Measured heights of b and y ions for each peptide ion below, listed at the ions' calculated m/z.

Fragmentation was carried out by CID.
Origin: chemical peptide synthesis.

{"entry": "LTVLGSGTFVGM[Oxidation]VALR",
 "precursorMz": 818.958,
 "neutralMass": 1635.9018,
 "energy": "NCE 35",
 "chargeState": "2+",
 "mz_array": [288.203,314.207,359.240,427.292,454.755,458.309,484.313,505.279,533.789,571.345,577.305,605.344,628.366,662.365,711.892,729.414,761.434,762.416,876.483,908.502,975.551,1009.550,1032.572,1066.571,1153.603,1179.608,1210.625,1278.676,1323.709,1349.713,1422.777,1462.797],
 "intensity_array": [11,7,15,9,2,17,8,4,6,15,4,19,3,100,37,17,55,27,11,46,24,20,8,44,35,10,67,11,10,15,1,12],
 "label": ["y2","b3","y3","b4","y8++","y4","b5","y9++","y10++","b6","y11++","y5","b7","y6","y14++","b8","y7","y15++","b9","y8","b10","y9","b11","y10","y11","b12","y12","b13","y13","b14","y14","b15"]}

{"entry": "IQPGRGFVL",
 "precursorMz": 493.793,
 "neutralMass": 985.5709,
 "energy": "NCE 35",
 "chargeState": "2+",
 "mz_array": [242.150,373.221,428.245,437.251,745.436,756.415],
 "intensity_array": [35,23,13,1,100,1],
 "label": ["b2","y7++","b8++","y8++","y7","b7"]}

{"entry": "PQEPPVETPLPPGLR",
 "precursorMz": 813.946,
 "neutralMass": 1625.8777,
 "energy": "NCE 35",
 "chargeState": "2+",
 "mz_array": [355.161,442.277,452.214,539.330,588.343,636.869,648.335,701.390,749.467,765.420,777.378,850.515,878.425,979.557,1088.562,1175.678,1185.615,1272.731,1401.774,1452.773],
 "intensity_array": [17,2,1,27,2,100,7,2,20,1,13,20,7,13,16,8,1,61,15,2],
 "label": ["b3","y4","b4","y5","y11++","y12++","b6","y13++","y7","y14++","b7","y8","b8","y9","b10","y11","b11","y12","y13","b14"]}

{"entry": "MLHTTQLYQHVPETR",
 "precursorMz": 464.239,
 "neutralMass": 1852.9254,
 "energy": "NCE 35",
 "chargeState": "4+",
 "mz_array": [242.123,245.132,246.801,251.635,276.167,292.647,301.169,343.842,356.676,369.698,382.191,405.209,413.218,418.541,424.223,433.728,451.564,457.905,483.238,494.750,502.262,515.259,526.929,537.274,558.779,571.801,574.969,584.286,601.330,627.308,635.831,676.843,686.354,712.345,736.878,738.389,825.429],
 "intensity_array": [3,2,1,20,15,8,14,10,20,6,17,6,21,31,10,14,60,3,2,3,100,63,5,13,5,94,65,4,6,46,13,15,5,16,3,5,5],
 "label": ["b4++","b2","y6+++","y4++","y2","b5++","y5++","y8+++","b6++","y6++","b3","y3","b7++","b10+++","y10+++","y7++","b11+++","y11+++","b4","b8++","y4","y8++","b13+++","y13+++","b9++","y9++","y14+++","b5","y5","b10++","y10++","b11++","y11++","b6","y12++","y6","b7"]}

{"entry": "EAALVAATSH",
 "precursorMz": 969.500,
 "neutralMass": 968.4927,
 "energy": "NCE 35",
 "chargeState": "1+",
 "mz_array": [272.124,344.156,385.208,415.194,484.277,486.231,555.314,585.299,626.351,698.383,727.398,769.420,814.430,840.457],
 "intensity_array": [6,35,10,46,24,100,56,54,85,41,59,43,37,29],
 "label": ["b3","y3","b4","y4","b5","y5","b6","y6","b7","y7","b8","y8","b9","y9"]}

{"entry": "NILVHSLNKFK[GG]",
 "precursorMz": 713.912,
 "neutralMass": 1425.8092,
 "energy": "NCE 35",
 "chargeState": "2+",
 "mz_array": [228.134,261.156,332.692,341.218,382.227,389.235,408.224,425.743,440.287,446.256,494.272,510.303,536.319,543.806,577.346,583.838,600.348,650.362,656.890,664.378,763.446,777.462,850.478,891.505,987.537,1019.600,1086.605,1166.668,1199.690],
 "intensity_array": [16,24,3,43,4,3,31,4,16,2,29,9,13,32,26,9,79,38,100,27,16,14,58,17,91,18,29,11,12],
 "label": ["b2","y1","b6++","b3","y5++","b7++","y2","y6++","b4","b8++","y7++","b9++","y3","y8++","b5","b10++","y9++","y4","y10++","b6","y5","b7","y6","b8","y7","b9","y8","b10","y9"]}

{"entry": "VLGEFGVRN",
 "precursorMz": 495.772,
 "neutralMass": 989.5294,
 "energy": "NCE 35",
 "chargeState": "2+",
 "mz_array": [213.160,270.181,361.185,388.230,389.696,399.224,445.252,446.238,546.292,592.320,603.314,721.363,778.384,891.468],
 "intensity_array": [27,4,2,3,4,18,26,18,9,38,1,5,100,4],
 "label": ["b2","b3","y6++","y3","y7++","b4","y4","y8++","b5","y5","b6","y6","y7","y8"]}

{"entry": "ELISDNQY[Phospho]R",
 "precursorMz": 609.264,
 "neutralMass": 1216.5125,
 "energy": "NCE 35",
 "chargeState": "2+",
 "mz_array": [175.119,243.134,330.629,356.218,388.142,418.149,431.658,443.250,488.200,544.742,546.207,558.277,660.250,672.320,775.277,800.378,862.309,975.393,1043.408],
 "intensity_array": [2,11,2,6,1,10,27,2,58,6,19,6,20,17,23,1,100,12,7],
 "label": ["y1","b2","y4++","b3","y5++","y2","y6++","b4","y7++","y8++","y3","b5","y4","b6","y5","b7","y6","y7","b8"]}

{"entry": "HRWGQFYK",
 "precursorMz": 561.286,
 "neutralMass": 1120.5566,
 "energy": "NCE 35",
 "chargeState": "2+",
 "mz_array": [293.155,294.167,310.176,333.167,406.701,414.706,457.245,480.247,488.233,492.756,537.268,585.303,642.325,665.327,812.395,828.404,975.458,984.505],
 "intensity_array": [4,27,22,8,51,4,18,10,100,12,20,6,14,35,55,43,76,6],
 "label": ["y4++","b2","y2","b5++","b6++","y6++","y3","b3","b7++","y7++","b4","y4","y5","b5","b6","y6","b7","y7"]}

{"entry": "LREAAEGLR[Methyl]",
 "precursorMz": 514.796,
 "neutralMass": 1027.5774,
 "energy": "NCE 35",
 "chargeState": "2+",
 "mz_array": [189.135,270.192,280.164,302.219,359.240,364.190,399.235,420.732,458.254,470.272,488.283,541.309,559.320,630.357,670.352,727.373,759.400,840.457],
 "intensity_array": [35,21,2,4,89,2,15,1,16,8,17,15,20,39,76,26,100,77],
 "label": ["y1","b2","y5++","y2","y3","b7++","b3","b8++","y8++","b4","y4","b5","y5","y6","b6","b7","y7","b8"]}

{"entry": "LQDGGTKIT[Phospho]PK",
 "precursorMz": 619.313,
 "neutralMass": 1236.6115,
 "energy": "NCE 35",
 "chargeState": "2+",
 "mz_array": [242.150,244.166,350.685,357.177,384.207,407.227,412.717,414.198,425.180,441.228,497.734,498.742,538.264,546.260,562.771,572.267,666.359,700.362,767.406,813.446,824.428,881.449,994.461,996.476,1091.513],
 "intensity_array": [39,87,5,32,2,5,2,7,40,19,4,64,20,2,49,20,14,11,11,41,18,53,26,100,7],
 "label": ["b2","y2","b7++","b3","y6++","b8++","y7++","b4","y3","y8++","b9++","y9++","y4","b10++","y10++","b6","y5","b7","y6","b8","y7","y8","b9","y9","b10"]}

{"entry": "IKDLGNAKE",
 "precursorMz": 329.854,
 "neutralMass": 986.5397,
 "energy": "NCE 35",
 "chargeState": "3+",
 "mz_array": [148.060,231.121,235.652,242.186,259.632,264.163,276.155,316.174,321.184,347.193,356.703,357.213,373.688,420.751,437.735,461.235,470.297,518.257,527.319],
 "intensity_array": [6,7,2,4,4,4,6,1,14,30,2,3,5,9,100,16,2,8,8],
 "label": ["y1","y4++","b4++","b2","y5++","b5++","y2","y6++","b6++","y3","b7++","b3","y7++","b8++","y8++","y4","b4","y5","b5"]}

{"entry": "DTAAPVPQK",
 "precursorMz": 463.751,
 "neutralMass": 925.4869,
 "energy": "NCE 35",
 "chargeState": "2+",
 "mz_array": [217.082,284.676,288.119,320.195,355.713,359.156,372.224,406.237,456.209,555.277,568.345,639.382,710.420,780.389],
 "intensity_array": [8,2,17,1,2,56,18,3,2,16,100,21,24,4],
 "label": ["b2","y5++","b3","y6++","y7++","b4","y3","y8++","b5","b6","y5","y6","y7","b8"]}